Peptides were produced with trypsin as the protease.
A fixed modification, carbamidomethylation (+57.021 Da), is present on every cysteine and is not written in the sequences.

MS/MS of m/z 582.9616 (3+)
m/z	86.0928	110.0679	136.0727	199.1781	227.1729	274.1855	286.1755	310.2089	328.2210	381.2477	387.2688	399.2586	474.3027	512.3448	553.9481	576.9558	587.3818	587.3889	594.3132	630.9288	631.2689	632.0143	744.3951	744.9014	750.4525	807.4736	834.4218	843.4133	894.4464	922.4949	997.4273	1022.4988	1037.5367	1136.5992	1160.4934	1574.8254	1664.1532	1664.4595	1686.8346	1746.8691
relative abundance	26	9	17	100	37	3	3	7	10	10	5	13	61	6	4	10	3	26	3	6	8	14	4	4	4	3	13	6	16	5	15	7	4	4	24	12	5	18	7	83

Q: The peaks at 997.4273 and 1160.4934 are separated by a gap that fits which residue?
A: The residue mass of tyrosine (Y) is 163.0633, which matches the gap of 163.0661.

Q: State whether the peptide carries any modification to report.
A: Yes. The peptide carries the following: deamidation on N9.

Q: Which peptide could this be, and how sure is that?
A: DGSTLHVDN[Deamidated]GYISLVR (99%)

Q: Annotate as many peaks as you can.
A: prec at 1746.87, y(4) at 474.30, y(5) at 587.39, b(11) at 1160.49, Imm-Y at 136.07, b(10) at 997.43, y(14) at 1574.83, prec-H2O 3+ at 576.96, y(3) at 387.27, y(8) at 922.49, y(9) at 1037.54, y(13) 2+ iso1 at 744.90, y(13) 2+ at 744.40, y(6) at 750.45, y(10) at 1136.60, y(7) at 807.47, y(2) at 274.19

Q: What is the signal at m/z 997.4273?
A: That peak, m/z 997.4273, is b(10): the first 10 residues (DGSTLHVDNG), charge 1+.

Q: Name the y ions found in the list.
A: y2, y3, y4, y5, y6, y7, y8, y9, y10, y13 and y14.

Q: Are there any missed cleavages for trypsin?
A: Missed cleavages: none.